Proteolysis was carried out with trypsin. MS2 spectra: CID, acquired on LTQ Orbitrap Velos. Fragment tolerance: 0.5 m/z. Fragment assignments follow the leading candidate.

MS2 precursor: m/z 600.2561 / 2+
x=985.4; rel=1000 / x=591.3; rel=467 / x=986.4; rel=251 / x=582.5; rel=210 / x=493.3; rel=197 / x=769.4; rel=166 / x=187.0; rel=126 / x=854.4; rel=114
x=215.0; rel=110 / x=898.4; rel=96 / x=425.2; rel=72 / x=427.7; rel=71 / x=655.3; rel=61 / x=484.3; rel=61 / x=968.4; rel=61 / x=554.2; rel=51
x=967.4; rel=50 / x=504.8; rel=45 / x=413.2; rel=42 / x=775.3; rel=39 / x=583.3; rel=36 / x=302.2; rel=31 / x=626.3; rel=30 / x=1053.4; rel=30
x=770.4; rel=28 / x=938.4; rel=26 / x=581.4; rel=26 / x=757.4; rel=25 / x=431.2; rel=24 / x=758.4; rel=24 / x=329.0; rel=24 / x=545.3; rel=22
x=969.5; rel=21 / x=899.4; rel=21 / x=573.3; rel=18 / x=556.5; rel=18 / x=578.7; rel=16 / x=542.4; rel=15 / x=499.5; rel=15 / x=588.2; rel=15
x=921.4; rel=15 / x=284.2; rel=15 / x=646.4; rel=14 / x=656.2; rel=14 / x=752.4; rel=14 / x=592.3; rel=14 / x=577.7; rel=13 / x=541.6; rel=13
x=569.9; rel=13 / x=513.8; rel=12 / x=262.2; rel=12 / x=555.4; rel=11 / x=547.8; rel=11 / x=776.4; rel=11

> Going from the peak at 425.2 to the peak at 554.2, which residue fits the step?
The separation is 129.0, consistent with glutamate (E) at residue mass 129.0.

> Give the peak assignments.
262.2 = y2 +DK, 425.2 = y3 +Y, 554.2 = y4 +E, 655.3 = y5 +T, 769.4 = y6 +N, 898.4 = y7 +E, 985.4 = y8 +S, 493.3 = y8 2+, 215.0 = b2 +DV, 302.2 = b3 +S, 431.2 = b4 +E, 545.3 = b5 +N, 775.3 = b7 +TE, 938.4 = b8 +Y, 1053.4 = b9 +D, 967.4 = y8-H2O, 968.4 = y8-NH3, 413.2 = b4-H2O, 757.4 = b7-H2O, 187.0 = a2, 591.3 = precursor-H2O 2+, 555.4 = y4 isotope, 656.2 = y5 isotope, 770.4 = y6 isotope, 776.4 = b7 isotope, 899.4 = y7 isotope, 969.5 = y8-NH3 isotope, 986.4 = y8 isotope

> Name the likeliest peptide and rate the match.
DVSENTEYDK
Probability: 0.99

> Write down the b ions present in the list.
b2, b3, b4, b5, b7, b8 and b9.

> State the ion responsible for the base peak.
m/z 985.4 is assigned as y8, that is, the last 8 residues (SENTEYDK), charge 1+.

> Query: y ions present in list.
y2, y3, y4, y5, y6, y7 and y8.

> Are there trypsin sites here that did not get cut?
None present.